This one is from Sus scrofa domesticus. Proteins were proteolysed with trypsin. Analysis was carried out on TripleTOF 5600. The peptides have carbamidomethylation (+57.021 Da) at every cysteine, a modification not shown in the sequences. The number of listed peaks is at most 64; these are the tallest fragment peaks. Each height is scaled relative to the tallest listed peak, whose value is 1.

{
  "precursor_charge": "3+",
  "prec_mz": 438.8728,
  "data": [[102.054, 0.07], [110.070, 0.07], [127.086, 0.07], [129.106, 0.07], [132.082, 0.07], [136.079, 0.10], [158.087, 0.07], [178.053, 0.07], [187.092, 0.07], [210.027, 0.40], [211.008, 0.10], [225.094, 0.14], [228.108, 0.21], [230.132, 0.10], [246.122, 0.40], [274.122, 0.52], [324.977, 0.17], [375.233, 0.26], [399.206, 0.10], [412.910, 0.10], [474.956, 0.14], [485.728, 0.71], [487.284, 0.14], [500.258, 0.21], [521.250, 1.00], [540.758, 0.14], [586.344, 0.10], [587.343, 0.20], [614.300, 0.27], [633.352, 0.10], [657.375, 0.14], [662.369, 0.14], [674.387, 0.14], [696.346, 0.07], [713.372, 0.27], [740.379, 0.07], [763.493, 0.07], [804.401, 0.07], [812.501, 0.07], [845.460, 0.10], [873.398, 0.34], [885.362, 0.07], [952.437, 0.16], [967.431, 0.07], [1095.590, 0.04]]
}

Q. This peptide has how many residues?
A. Number of residues: 11.

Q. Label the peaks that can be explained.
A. 399.206 y3 +SHR; 500.258 y4 +T; 614.300 y5 +N; 713.372 y6 +V; 873.398 y7 +C; 485.728 y8 2+ +P; 521.250 y9 2+ +A; 274.122 b2 +SW; 696.346 y6-NH3; 952.437 y8-H2O; 246.122 a2; 110.070 H immonium

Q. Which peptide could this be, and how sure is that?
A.
- SWAPCVNTSHR (0.99)

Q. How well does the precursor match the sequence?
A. With a calculated m/z of 438.8718, the error comes to +2.3 ppm.

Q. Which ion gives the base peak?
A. The peak at m/z 521.250 comes from y9 2+, that is, the last 9 residues (APCVNTSHR), charge 2+.

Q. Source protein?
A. Uncharacterized protein (A0A4X1W6Z4), residues 774 to 784; the same sequence is also encoded elsewhere (other genes: 6).